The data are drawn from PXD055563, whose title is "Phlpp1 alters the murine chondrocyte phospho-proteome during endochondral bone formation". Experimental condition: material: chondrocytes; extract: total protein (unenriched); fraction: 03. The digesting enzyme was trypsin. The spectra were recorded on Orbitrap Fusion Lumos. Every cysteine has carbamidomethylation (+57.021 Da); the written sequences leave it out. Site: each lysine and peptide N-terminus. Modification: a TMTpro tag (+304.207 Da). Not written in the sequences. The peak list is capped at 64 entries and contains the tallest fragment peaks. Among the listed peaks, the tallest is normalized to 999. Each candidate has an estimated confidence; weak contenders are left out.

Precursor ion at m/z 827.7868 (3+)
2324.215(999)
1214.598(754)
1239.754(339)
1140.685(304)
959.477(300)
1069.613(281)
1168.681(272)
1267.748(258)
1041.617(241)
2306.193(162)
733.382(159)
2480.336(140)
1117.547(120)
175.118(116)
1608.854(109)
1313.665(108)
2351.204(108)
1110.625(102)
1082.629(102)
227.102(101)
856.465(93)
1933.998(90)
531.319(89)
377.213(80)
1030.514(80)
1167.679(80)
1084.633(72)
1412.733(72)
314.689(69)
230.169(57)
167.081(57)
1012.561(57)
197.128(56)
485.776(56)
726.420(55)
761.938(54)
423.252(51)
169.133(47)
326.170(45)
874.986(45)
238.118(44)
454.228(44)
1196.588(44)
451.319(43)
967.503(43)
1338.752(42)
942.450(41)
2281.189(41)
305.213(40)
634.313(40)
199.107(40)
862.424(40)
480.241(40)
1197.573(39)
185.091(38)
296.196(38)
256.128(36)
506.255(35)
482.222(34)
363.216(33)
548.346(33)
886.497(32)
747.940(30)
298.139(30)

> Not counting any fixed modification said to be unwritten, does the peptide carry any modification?
No, none to report.

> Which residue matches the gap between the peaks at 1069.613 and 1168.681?
Observed 99.068, residue mass 99.068, matched to valine (V).

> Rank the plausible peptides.
SRPPMPVVVPSAPEVQETTR
Certainty: high, 99%

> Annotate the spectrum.
167.081 int(PS-H2O); 169.133 int(PV-CO); 175.118 y1; 185.091 int(PS); 197.128 int(PV); 199.107 int(PE-CO); 227.102 int(PE); 238.118 int(PSA-H2O); 256.128 int(PSA); 296.196 int(PVV); 298.139 int(APE); 305.213 tag ion; 314.689 b3-NH3++; 326.170 int(PEV); 363.216 b4-NH3++; 377.213 y3; 454.228 int(PEVQ); 480.241 y8++; 482.222 int(PSAPE); 485.776 b6++; 506.255 y4; 531.319 b2-NH3; 548.346 b2; 634.313 y5; 726.420 b11++; 733.382 y6; 761.938 b12++; 856.465 b5-NH3; 862.424 y7; 874.986 b14++; 942.450 y8-NH3; 959.477 y8; 967.503 y18++; 1030.514 y9; 1041.617 a7; 1069.613 b7; 1117.547 y10; 1140.685 a8; 1168.681 b8; 1196.588 y11-H2O; 1197.573 y11-NH3; 1214.598 y11; 1239.754 a9; 1267.748 b9; 1313.665 y12; 1412.733 y13; 1608.854 y15; 1933.998 y18

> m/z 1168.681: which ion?
Identity of m/z 1168.681: b8 - the first 8 residues (SRPPMPVV), charge 1+.

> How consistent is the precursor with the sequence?
+0.2 ppm, based on a calculated m/z of 827.7867.